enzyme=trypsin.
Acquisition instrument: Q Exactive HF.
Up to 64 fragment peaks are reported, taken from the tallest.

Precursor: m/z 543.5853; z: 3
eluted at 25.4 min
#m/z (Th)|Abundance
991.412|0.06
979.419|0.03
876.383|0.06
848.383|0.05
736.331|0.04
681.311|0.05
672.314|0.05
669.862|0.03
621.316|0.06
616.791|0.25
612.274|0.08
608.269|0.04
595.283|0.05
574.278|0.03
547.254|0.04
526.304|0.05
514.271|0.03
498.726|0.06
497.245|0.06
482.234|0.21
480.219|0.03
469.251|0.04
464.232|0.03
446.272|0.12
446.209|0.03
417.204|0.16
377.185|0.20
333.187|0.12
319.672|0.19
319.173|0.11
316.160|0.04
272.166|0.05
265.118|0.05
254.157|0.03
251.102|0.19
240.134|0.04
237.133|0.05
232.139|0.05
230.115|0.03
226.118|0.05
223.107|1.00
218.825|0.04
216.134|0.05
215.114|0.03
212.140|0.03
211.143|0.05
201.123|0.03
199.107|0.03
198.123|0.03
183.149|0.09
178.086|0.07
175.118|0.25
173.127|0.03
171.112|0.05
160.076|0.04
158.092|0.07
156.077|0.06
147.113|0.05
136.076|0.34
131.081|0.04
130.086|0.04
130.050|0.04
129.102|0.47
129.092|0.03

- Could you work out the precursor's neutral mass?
  Take the m/z, subtract 1.00728, multiply what remains by 3, and you get 1627.734 Da.

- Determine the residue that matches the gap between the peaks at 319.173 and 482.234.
  They sit 163.061 apart, and that matches tyrosine (Y) (residue mass 163.063).

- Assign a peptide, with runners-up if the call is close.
  SYEPRGGEDRYSGR [0.99]

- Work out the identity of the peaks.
  175.118: y1, 232.139: y2, 319.173: y3, 482.234: y4, 319.672: y5^2+, 377.185: y6^2+, 498.726: y9^2+, 417.204: y11^3+, 251.102: b2, 876.383: b8, 991.412: b9, 158.092: y1-NH3, 215.114: y2-NH3, 621.316: y5-NH3, 736.331: y6-NH3, 979.419: y9-NH3, 616.791: y11-NH3^2+, 681.311: y12-NH3^2+, 672.314: b6-H2O, 223.107: a2, 848.383: a8, 497.245: PRGGE internal, 612.274: PRGGED internal, 136.076: imm Y